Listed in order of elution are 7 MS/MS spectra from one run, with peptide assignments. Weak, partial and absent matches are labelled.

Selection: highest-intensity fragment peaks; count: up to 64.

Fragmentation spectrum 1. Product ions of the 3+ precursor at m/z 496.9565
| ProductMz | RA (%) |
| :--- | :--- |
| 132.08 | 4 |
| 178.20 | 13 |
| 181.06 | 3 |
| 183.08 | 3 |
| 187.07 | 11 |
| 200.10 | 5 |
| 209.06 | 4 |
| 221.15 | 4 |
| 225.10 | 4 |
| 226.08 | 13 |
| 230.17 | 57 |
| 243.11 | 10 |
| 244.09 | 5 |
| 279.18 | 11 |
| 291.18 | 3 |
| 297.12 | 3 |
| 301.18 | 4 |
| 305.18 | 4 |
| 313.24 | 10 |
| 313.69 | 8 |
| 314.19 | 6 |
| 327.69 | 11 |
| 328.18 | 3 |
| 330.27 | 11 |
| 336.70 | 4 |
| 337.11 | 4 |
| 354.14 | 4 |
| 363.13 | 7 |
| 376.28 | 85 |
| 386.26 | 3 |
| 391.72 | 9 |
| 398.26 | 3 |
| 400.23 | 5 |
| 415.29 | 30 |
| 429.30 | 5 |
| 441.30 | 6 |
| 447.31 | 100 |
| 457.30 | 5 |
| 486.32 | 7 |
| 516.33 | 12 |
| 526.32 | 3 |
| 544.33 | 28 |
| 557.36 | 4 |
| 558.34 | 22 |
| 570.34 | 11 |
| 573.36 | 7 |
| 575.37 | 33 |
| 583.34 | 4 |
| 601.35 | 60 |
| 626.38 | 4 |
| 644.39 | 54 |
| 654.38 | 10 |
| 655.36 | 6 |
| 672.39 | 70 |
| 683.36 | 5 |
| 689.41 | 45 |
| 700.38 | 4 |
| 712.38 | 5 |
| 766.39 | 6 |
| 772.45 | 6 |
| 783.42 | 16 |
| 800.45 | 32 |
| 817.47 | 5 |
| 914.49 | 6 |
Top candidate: K(tmt)GEGAQNQAK(tmt) 80%; else (tmt)-KGEGAQNQAK(tmt) 15%
Taxon: Mus musculus
Peak assignments for the leading candidate: 447.31 = y2, 376.28 = y1, 672.39 = b5, 601.35 = b4, 230.17 = intact tag, 644.39 = a5, 689.41 = y4, 575.37 = y3, 800.45 = b6, 415.29 = b2, 544.33 = b3, 558.34 = y3-NH3, 783.42 = b6-NH3, 226.08 = int GEG-H2O, 516.33 = a3, 330.27 = a1, 187.07 = int GE, 327.69 = b5-H2O²⁺, 654.38 = b5-H2O, 243.11 = int QN, 391.72 = b6-H2O²⁺, 573.36 = a4, 914.49 = b7, 772.45 = a6, 655.36 = b5-NH3, 244.09 = int GEG, 817.47 = y5, 200.10 = int AQ, 429.30 = y2-H2O, 557.36 = y3-H2O, 301.18 = b4²⁺, 336.70 = b5²⁺, 583.34 = b4-H2O, 526.32 = b3-H2O, 328.18 = b5-NH3²⁺, 398.26 = b2-NH3

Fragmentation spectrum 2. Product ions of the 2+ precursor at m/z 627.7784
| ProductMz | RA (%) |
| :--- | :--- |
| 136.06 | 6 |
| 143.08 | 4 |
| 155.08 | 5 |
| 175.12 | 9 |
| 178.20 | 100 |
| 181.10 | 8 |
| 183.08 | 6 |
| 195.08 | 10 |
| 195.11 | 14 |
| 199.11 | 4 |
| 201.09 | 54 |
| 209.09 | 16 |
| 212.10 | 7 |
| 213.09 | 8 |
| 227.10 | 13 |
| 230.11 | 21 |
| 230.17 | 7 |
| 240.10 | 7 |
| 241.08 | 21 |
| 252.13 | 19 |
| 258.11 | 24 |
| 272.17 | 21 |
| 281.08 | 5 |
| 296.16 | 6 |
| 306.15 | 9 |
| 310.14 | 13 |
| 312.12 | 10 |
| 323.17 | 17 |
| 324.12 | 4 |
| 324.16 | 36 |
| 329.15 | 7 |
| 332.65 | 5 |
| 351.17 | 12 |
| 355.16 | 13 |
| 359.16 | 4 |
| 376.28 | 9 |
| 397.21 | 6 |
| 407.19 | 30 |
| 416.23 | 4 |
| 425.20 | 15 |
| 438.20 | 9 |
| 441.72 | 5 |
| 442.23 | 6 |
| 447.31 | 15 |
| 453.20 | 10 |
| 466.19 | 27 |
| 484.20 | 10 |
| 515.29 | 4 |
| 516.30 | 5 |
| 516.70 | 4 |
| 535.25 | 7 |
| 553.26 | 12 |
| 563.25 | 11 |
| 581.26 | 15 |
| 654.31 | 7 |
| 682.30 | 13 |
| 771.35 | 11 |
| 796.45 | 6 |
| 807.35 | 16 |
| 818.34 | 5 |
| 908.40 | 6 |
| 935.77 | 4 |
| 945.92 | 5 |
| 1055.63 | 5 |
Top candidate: EPAADPPETQEA 85%; else another sequence or form 15%
Elemental formula: C52H79N13O23
Calculated mass: 1253.5412 Da
Matched intensity: 42%
Taxon: Mus musculus
Peak assignments: 201.09 = y2-H2O, 324.16 = int PPE, 466.19 = b5-H2O, 258.11 = int AAD, 209.09 = b2-H2O, 807.35 = b8, 581.26 = b6, 425.20 = int PPET, 310.14 = int DPP, 682.30 = int PPETQE, 227.10 = b2, 355.16 = int PAAD, 553.26 = a6, 351.17 = b4-H2O, 563.25 = b6-H2O, 771.35 = y7, 484.20 = b5, 306.15 = int PPE-H2O, 329.15 = y3-H2O, 908.40 = b9, 359.16 = int ETQ, 199.11 = a2

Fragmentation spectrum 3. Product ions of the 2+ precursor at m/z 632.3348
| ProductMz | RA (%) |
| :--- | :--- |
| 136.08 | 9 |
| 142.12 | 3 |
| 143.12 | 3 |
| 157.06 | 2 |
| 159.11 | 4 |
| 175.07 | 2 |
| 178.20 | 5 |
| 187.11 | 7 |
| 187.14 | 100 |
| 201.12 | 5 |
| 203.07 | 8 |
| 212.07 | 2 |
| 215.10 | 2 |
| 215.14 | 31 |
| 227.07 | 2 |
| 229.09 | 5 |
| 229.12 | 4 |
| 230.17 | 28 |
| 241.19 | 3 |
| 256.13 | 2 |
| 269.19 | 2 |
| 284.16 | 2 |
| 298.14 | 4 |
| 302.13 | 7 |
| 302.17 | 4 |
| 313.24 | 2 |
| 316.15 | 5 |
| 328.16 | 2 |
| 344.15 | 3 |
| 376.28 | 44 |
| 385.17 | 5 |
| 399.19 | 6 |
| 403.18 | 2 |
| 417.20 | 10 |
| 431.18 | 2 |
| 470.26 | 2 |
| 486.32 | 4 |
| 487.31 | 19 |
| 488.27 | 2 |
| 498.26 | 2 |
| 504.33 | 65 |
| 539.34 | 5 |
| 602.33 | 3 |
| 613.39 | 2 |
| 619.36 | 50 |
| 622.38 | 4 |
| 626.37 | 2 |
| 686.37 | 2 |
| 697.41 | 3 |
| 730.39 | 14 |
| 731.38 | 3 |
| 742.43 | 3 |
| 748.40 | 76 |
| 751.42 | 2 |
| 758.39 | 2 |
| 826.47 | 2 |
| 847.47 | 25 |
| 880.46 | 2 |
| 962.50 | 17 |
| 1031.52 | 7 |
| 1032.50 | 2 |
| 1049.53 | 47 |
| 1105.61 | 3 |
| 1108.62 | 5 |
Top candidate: TLSDVEDQK(tmt) 99%
Elemental formula: C50[13C]4H91N12[15N]O21
Calculated mass: 1262.6557 Da
Matched intensity: 87%
Taxon: Mus musculus
Peak assignments: 187.14 = a2, 748.40 = y4, 504.33 = y2, 619.36 = y3, 1049.53 = y7, 376.28 = y1, 215.14 = b2, 230.17 = intact tag, 847.47 = y5, 487.31 = y2-NH3, 962.50 = y6, 730.39 = y4-H2O, 417.20 = b4, 203.07 = int SD, 187.11 = int DV-CO, 302.13 = int SDV, 1031.52 = y7-H2O, 399.19 = b4-H2O, 201.12 = int LS, 316.15 = int LSD, 229.12 = int VE, 298.14 = int LSD-H2O, 302.17 = b3, 486.32 = y2-H2O, 602.33 = y3-NH3, 731.38 = y4-NH3, 344.15 = int DVE, 431.18 = int SDVE, 1032.50 = y7-NH3, 175.07 = int SD-CO, 284.16 = b3-H2O, 215.10 = int DV, 498.26 = b5-H2O

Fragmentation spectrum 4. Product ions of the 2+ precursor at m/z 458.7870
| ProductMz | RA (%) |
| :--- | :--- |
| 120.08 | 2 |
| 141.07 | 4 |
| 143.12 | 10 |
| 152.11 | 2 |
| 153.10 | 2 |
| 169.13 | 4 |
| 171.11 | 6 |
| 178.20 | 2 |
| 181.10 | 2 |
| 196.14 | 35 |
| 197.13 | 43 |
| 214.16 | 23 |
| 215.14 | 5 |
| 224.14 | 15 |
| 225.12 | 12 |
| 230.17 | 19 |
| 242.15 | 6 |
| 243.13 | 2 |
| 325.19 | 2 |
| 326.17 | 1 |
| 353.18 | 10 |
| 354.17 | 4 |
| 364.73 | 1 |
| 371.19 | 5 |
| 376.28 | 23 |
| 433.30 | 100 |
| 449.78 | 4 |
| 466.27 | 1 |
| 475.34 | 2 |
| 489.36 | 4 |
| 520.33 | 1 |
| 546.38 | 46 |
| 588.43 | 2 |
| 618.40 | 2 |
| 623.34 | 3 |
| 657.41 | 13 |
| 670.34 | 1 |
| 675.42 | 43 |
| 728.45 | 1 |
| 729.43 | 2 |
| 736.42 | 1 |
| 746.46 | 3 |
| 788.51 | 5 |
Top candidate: GLAEVAK(tmt) 75%; else another sequence or form 25%
Peak assignments: 546.38 = y3, 675.42 = y4, 214.16 = a3, 376.28 = y1, 230.17 = intact tag, 224.14 = b3-H2O, 657.41 = y4-H2O, 353.18 = b4-H2O, 143.12 = a2, 171.11 = b2, 242.15 = b3, 371.19 = b4, 449.78 = precursor-H2O²⁺, 746.46 = y5, 153.10 = b2-H2O, 729.43 = y5-NH3, 728.45 = y5-H2O, 364.73 = y5-H2O²⁺

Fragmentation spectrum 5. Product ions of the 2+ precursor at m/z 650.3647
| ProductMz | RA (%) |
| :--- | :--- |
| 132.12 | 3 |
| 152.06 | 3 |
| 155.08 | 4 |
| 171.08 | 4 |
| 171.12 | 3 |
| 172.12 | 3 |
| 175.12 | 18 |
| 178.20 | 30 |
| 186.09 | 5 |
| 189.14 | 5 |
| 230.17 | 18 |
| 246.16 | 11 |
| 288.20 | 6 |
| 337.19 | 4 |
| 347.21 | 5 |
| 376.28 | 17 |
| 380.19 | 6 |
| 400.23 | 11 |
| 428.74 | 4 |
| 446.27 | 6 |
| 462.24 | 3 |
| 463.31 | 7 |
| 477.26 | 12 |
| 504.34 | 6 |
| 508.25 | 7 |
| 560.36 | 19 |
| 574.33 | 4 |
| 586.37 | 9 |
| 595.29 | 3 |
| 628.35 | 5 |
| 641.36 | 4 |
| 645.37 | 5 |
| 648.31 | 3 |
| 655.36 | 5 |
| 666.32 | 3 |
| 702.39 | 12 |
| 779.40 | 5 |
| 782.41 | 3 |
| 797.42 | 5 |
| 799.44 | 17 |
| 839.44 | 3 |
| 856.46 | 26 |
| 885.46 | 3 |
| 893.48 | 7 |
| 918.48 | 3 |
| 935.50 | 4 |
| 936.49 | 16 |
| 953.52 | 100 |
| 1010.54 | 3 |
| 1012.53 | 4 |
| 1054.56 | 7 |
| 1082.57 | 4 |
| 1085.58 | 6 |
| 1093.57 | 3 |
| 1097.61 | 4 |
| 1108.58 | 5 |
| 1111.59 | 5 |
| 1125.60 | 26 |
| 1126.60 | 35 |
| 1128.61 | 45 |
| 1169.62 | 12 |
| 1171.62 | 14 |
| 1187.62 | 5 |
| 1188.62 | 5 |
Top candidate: unidentified

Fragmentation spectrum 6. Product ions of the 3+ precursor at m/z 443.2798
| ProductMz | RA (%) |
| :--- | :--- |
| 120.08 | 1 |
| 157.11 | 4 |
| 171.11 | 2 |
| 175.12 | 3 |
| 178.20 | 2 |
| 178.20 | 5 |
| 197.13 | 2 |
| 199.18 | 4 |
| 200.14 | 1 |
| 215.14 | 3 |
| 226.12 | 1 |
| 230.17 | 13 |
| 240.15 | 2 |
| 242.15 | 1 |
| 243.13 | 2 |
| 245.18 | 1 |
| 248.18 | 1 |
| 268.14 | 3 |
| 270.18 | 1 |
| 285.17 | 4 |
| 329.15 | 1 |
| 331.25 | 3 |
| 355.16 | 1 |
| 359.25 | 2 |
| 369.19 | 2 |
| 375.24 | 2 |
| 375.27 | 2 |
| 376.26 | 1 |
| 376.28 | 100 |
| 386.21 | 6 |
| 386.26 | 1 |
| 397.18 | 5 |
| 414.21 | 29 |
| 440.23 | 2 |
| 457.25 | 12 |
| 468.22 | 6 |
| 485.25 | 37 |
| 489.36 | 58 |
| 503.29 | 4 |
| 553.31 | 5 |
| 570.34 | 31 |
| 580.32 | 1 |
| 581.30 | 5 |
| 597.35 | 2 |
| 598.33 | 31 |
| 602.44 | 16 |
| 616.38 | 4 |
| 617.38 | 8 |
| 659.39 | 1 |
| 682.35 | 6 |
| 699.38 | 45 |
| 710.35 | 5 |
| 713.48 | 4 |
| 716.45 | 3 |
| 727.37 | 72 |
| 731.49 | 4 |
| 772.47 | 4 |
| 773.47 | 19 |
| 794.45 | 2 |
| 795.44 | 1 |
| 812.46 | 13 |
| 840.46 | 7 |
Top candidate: not identified

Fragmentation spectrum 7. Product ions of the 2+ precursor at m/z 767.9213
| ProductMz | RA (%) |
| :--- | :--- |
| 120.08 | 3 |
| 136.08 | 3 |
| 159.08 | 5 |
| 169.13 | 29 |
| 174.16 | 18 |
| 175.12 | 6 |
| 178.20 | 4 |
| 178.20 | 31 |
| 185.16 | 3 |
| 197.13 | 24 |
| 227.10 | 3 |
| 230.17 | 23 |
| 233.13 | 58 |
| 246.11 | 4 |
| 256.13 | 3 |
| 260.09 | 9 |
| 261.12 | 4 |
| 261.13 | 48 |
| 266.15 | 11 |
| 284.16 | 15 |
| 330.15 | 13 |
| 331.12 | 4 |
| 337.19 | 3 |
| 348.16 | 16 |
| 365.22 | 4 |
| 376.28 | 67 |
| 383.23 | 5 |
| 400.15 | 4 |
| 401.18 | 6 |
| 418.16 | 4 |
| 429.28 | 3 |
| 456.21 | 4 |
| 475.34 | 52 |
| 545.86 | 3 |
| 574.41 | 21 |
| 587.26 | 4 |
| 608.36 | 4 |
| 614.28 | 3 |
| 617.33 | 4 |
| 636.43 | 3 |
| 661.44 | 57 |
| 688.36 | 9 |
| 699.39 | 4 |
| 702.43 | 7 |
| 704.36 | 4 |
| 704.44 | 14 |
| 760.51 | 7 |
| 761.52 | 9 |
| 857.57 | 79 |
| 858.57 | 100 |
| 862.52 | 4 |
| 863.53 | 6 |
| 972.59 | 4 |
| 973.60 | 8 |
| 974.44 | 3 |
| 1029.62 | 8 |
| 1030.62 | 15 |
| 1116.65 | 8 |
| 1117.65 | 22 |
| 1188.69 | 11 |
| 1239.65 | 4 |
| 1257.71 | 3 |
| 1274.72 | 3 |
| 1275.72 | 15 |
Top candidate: M(ox)LSASGDPVSVVK(tmt) 99%
Elemental formula: C63[13C]4H116N15[15N]O22S
Calculated mass: 1533.8275 Da
Matched intensity: 58%
Taxon: Mus musculus
Peak assignments: 857.57 = y6, 376.28 = y1, 233.13 = a2, 661.44 = y4, 475.34 = y2, 261.13 = b2, 197.13 = b2-CH4SO, 230.17 = intact tag, 574.41 = y3, 348.16 = b3, 284.16 = b3-CH4SO, 330.15 = b3-H2O, 260.09 = int SGD, 1029.62 = y8, 1116.65 = y9, 760.51 = y5, 401.18 = b4-H2O, 159.08 = int SA, 383.23 = int PVSV, 972.59 = y7, 246.11 = int SAS, 331.12 = int ASGD, 429.28 = y6²⁺, 1274.72 = y11, 614.28 = b7-CH4SO

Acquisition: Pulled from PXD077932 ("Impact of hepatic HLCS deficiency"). The sample was taken from Mus musculus. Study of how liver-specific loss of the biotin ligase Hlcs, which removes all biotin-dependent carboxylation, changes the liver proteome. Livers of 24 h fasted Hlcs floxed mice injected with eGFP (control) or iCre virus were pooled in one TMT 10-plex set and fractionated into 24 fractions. Conditions of this sample: run type: fraction series; material: liver; genotype: Hlcs floxed; time: 24 h fasted; tmt mix: eGFP-injected control and iCre-injected Hlcs liver knockout; fraction: 19. Proteins were subjected to digestion with trypsin. Data were collected with HCD fragmentation on Orbitrap Fusion Lumos.